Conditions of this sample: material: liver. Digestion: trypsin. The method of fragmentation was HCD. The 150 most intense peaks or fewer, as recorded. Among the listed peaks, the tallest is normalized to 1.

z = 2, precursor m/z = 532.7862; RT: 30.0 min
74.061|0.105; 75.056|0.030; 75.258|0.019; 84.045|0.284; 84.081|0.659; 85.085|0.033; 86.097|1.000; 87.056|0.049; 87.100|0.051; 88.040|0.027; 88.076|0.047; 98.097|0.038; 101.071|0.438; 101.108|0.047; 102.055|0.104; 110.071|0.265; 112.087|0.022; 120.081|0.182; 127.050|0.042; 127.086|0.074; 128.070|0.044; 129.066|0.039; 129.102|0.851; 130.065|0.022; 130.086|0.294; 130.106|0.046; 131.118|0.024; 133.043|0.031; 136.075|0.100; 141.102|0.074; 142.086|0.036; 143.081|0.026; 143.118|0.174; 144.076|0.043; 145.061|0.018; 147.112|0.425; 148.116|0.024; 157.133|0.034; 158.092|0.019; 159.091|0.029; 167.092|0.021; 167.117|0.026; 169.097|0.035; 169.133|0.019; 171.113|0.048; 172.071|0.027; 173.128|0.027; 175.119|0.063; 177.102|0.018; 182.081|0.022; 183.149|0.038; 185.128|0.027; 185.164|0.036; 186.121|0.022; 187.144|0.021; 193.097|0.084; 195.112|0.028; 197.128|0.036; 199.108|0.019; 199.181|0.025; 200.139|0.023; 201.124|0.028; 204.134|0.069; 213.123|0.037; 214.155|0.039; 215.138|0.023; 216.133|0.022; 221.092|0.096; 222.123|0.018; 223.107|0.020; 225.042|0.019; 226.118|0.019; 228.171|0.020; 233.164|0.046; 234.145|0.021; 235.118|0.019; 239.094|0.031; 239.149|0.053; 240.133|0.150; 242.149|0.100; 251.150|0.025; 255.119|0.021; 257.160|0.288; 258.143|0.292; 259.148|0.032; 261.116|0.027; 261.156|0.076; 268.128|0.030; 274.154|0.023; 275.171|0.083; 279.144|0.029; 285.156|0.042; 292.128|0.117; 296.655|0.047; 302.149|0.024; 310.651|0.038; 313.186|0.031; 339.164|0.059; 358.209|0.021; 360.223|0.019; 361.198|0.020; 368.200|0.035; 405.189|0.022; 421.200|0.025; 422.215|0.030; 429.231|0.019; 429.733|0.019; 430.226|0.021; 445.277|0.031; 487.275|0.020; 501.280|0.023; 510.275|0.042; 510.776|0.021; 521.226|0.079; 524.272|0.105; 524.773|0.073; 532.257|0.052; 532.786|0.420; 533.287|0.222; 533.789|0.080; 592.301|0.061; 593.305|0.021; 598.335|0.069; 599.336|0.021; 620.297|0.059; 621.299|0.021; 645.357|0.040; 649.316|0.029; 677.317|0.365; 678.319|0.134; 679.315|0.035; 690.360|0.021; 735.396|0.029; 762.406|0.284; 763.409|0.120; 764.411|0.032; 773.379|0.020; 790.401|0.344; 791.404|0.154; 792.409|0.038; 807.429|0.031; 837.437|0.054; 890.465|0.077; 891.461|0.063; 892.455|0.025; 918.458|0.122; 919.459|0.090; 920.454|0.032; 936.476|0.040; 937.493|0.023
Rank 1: [+57.0215]-RFC[+57.0215]VGLQK
Reliability: uncertain, 40%
Runners-up: none in contention
Precursor neutral mass: 1063.558 Da
Matched peaks: 147.112 [y1 +K], 275.171 [y2 +Q], 445.277 [y4 +GL], 361.198 [b2 +[+57.0215]-RF], 521.226 [b3 +C[+57.0215]], 620.297 [b4 +V], 310.651 [b4^2+], 677.317 [b5 +G], 339.164 [b5^2+], 790.401 [b6 +L], 918.458 [b7 +Q], 129.102 [y1-18], 130.086 [y1-17], 257.160 [y2-18], 258.143 [y2-17], 773.379 [b6-17], 592.301 [a4], 762.406 [a6], 890.465 [a7], 524.272 [prec-17^2+], 532.786 [prec^2+], 84.045 [imm(Q-17)], 84.081 [imm(K-17)], 86.097 [imm(L/I)], 101.071 [imm(Q)], 101.108 [imm(K)], 112.087 [imm(R-17)], 120.081 [imm(F)], 133.043 [imm(C(cam))], 85.085 [imm(K-17) 13C], 87.100 [imm(L/I) 13C], 130.106 [y1-18 13C], 148.116 [y1 13C], 259.148 [y2-17 13C], 524.773 [prec-17^2+ 13C], 533.287 [prec^2+ 13C], 533.789 [prec^2+ 13C2], 593.305 [a4 13C], 621.299 [b4 13C], 678.319 [b5 13C], 763.409 [a6 13C], 764.411 [a6 13C2], 791.404 [b6 13C], 792.409 [b6 13C2], 891.461 [a7 13C], 919.459 [b7 13C], 920.454 [b7 13C2]